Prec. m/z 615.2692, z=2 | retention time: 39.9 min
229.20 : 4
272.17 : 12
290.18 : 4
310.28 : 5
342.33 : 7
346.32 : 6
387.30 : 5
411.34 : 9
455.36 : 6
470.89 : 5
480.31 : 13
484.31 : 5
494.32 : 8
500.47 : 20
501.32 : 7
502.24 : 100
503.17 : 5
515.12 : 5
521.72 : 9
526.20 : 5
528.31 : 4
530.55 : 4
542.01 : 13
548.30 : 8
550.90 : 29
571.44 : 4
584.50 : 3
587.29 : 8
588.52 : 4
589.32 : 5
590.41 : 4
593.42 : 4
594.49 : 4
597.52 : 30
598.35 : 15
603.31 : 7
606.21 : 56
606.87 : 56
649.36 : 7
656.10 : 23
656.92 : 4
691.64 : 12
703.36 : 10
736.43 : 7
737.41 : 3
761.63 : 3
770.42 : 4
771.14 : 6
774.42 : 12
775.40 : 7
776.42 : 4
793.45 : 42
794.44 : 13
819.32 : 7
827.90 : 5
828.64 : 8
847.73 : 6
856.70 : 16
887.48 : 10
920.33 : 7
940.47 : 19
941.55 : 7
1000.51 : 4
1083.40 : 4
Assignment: (+42.01)-SC(+57.02)FGSTHTYK, high
Elemental formula: C53H76N14O18S; Monoisotopic mass: 1228.5183 Da; Mass error: +4.5 ppm; Matched intensity: 34%
Labelled peaks: 272.17 b2-18; 290.18 b2; 310.28 y2; 411.34 y3; 470.89 y8(2+); 494.32 b4; 548.30 y4; 550.90 y9(2+); 606.21 p-18(2+); 649.36 y5; 736.43 y6; 737.41 y6 13C; 793.45 y7; 794.44 y7 13C; 819.32 b7; 920.33 b8; 940.47 y8; 941.55 y8 13C; 1083.40 b9

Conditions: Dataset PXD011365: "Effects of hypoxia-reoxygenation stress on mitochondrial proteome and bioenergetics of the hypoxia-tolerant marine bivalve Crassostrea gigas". Taxon: Magallana gigas. Sample details: material: gill mitochondria; extract: phosphoprotein-enriched mitochondrial proteins. Protein digestion was performed with trypsin. Which fragmentation method? CID. Expect fragment mass errors of up to 0.5 m/z.